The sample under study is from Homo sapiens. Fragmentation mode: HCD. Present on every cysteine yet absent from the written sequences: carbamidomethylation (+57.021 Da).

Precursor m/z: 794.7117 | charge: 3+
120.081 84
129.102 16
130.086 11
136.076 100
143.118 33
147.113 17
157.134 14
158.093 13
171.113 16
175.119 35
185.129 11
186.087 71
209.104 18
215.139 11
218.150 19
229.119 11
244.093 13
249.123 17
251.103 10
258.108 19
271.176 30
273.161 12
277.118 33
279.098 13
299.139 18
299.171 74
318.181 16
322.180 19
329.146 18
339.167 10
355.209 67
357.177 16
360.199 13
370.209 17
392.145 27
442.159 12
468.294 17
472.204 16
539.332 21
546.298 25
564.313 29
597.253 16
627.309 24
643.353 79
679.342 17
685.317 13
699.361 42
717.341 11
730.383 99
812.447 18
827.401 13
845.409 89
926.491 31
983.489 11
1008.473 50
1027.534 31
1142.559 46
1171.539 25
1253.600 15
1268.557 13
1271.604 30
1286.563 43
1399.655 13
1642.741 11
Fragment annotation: y1 at 175.119, y3 at 360.199, y5 at 546.298, y6 at 643.353, y6^2 at 322.180, y7 at 730.383, y8 at 845.409, y9 at 1008.473, y10 at 1171.539, y11 at 1286.563, y12 at 1399.655, y14 at 1642.741, b2 at 186.087, b3 at 299.171, b4 at 370.209, b6 at 627.309, y8-H2O at 827.401, y11-H2O at 1268.557, a2 at 158.093, a3 at 271.176, int(AI-CO) at 157.134, int(AI) at 185.129, int(LD) at 229.119, int(NE) at 244.093, int(DY-CO) at 251.103, int(QE) at 258.108, int(DY) at 279.098, int(AQE) at 329.146, int(ELN-H2O) at 339.167, int(ELN) at 357.177, int(DYY) at 442.159, int(NELD) at 472.204, immonium Y at 136.076
Peptide matches:
1. [+43.0058]-AAIAQELNELDYYDSPSVNAR (0.99)
Calculated mass: 2381.1135 Da
Error: -0.1 ppm
Share of listed intensity explained: 57%
Bond coverage: 15 of 20
Protein: Alpha-actinin-1 (ACTN1, P12814)
Species: Homo sapiens
Measured neutral mass: 2381.113 Da
Order not fixed by the main ion series: A1-A2, Q5-E6, N8-E9, S17-V18, N19-A20